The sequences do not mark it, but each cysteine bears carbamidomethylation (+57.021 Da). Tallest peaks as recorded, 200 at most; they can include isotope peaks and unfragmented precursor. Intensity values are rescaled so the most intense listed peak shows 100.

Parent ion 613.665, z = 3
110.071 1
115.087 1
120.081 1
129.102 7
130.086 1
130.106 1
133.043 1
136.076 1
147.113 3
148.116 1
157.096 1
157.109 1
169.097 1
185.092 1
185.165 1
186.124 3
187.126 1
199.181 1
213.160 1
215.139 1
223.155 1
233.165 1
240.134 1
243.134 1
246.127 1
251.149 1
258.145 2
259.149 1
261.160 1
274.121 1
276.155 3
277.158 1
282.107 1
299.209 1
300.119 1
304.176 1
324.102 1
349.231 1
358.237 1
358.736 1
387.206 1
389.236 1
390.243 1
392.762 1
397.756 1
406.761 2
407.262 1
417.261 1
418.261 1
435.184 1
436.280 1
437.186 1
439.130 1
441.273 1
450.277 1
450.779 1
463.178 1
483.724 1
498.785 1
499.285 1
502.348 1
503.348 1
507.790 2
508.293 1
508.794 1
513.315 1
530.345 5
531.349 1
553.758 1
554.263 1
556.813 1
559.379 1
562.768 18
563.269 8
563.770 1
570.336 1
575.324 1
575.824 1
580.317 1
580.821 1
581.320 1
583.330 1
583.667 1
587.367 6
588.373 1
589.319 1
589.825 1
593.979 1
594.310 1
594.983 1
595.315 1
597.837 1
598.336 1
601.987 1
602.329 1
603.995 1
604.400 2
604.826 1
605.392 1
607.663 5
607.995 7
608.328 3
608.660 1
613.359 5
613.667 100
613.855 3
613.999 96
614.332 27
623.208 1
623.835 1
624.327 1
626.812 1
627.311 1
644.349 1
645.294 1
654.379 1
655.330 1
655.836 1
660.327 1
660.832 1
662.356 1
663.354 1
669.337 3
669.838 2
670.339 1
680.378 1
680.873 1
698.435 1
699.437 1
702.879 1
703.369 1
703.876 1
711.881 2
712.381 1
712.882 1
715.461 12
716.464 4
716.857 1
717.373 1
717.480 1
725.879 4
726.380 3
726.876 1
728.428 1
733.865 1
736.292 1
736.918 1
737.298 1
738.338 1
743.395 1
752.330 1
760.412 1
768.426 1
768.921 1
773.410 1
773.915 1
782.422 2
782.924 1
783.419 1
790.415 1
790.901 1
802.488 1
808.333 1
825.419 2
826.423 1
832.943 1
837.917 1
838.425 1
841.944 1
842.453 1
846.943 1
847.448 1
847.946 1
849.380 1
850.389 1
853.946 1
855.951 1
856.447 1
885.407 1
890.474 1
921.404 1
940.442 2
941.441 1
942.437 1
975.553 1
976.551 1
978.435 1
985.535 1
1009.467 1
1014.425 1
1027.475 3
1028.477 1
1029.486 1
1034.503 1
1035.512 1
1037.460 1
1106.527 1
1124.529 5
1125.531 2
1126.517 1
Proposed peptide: RFLLGKPSDYCIIEK - 0.99
Modified residues: only the fixed ones | Molecular formula: C84H135N21O23S | Calculated mass: 1837.9760 Da | Backbone bonds with an ion: 14 of 14 | Measured neutral mass: 1837.973 Da
Ions assigned:
| m/z | ion |
|---|---|
| 120.08 | imm F |
| 129.10 | y1-H2O |
| 130.09 | y1-NH3 |
| 130.11 | y1-H2O M+1 |
| 133.04 | imm C(cam) |
| 136.08 | imm Y |
| 147.11 | y1 |
| 148.12 | y1 M+1 |
| 157.10 | internal PS-CO |
| 185.09 | internal PS |
| 186.12 | internal GK |
| 187.13 | internal GK M+1 |
| 215.14 | internal IE-CO |
| 233.17 | internal FL-CO |
| 243.13 | internal IE |
| 246.13 | internal CI-CO |
| 258.15 | y2-H2O |
| 259.15 | y2-H2O M+1 |
| 261.16 | internal FL |
| 274.12 | internal CI |
| 276.16 | y2 |
| 277.16 | y2 M+1 |
| 282.11 | internal PSD-H2O |
| 299.21 | internal LGK |
| 300.12 | internal PSD |
| 304.18 | b2 |
| 324.10 | internal YC |
| 349.23 | b6-H2O++ |
| 358.24 | b6++ |
| 358.74 | b6++ M+1 |
| 387.21 | internal CII |
| 389.24 | y3 |
| 397.76 | b7-H2O++ |
| 406.76 | b7++ |
| 407.26 | b7++ M+1 |
| 417.26 | b3 |
| 418.26 | b3 M+1 |
| 437.19 | internal YCI |
| 439.13 | internal DYC |
| 441.27 | b8-H2O++ |
| 450.28 | b8++ |
| 450.78 | b8++ M+1 |
| 498.79 | b9-H2O++ |
| 499.29 | b9-H2O++ M+1 |
| 502.35 | a4 |
| 503.35 | a4 M+1 |
| 507.79 | b9++ |
| 508.29 | b9++ M+1 |
| 508.79 | b9++ M+2 |
| 513.32 | b4-NH3 |
| 530.35 | b4 |
| 531.35 | b4 M+1 |
| 553.76 | y9-H2O++ |
| 554.26 | y9-H2O++ M+1 |
| 562.77 | y9++ |
| 563.27 | y9++ M+1 |
| 563.77 | y9++ M+2 |
| 570.34 | b5-NH3 |
| 580.32 | b10-H2O++ |
| 580.82 | b10-H2O++ M+1 |
| 581.32 | b10-H2O++ M+2 |
| 587.37 | b5 |
| 588.37 | b5 M+1 |
| 589.32 | b10++ |
| 589.83 | b10++ M+1 |
| 607.66 | precursor-H2O+++ |
| 608.00 | precursor-NH3+++ |
| 608.33 | precursor-NH3+++ M+1 |
| 608.66 | precursor-NH3+++ M+2 |
| 613.67 | precursor+++ |
| 614.00 | precursor+++ M+1 |
| 614.33 | precursor+++ M+2 |
| 623.21 | internal PSDYC |
| 626.81 | y10++ |
| 627.31 | y10++ M+1 |
| 644.35 | y5-H2O |
| 655.33 | y11++ |
| 655.84 | y11++ M+1 |
| 660.33 | b11-H2O++ |
| 660.83 | b11-H2O++ M+1 |
| 662.36 | y5 |
| 663.35 | y5 M+1 |
| 669.34 | b11++ |
| 669.84 | b11++ M+1 |
| 670.34 | b11++ M+2 |
| 698.44 | b6-NH3 |
| 699.44 | b6-NH3 M+1 |
| 715.46 | b6 |
| 716.46 | b6 M+1 |
| 717.37 | b12-NH3++ |
| 725.88 | b12++ |
| 726.38 | b12++ M+1 |
| 726.88 | b12++ M+2 |
| 736.29 | internal PSDYCI |
| 737.30 | internal PSDYCI M+1 |
| 773.41 | b13-H2O++ |
| 773.92 | b13-NH3++ |
| 782.42 | b13++ |
| 782.92 | b13++ M+1 |
| 783.42 | b13++ M+2 |
| 825.42 | y6 |
| 826.42 | y6 M+1 |
| 832.94 | y14-H2O++ |
| 838.43 | b14-NH3++ |
| 841.94 | y14++ |
| 842.45 | y14++ M+1 |
| 846.94 | b14++ |
| 847.45 | b14++ M+1 |
| 847.95 | b14++ M+2 |
| 940.44 | y7 |
| 941.44 | y7 M+1 |
| 942.44 | y7 M+2 |
| 1009.47 | y8-H2O |
| 1027.48 | y8 |
| 1028.48 | y8 M+1 |
| 1029.49 | y8 M+2 |
| 1106.53 | y9-H2O |
| 1124.53 | y9 |
| 1125.53 | y9 M+1 |

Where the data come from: Recorded for this sample: run type: standard. The method of fragmentation was HCD. Sample: chemically synthesised peptides.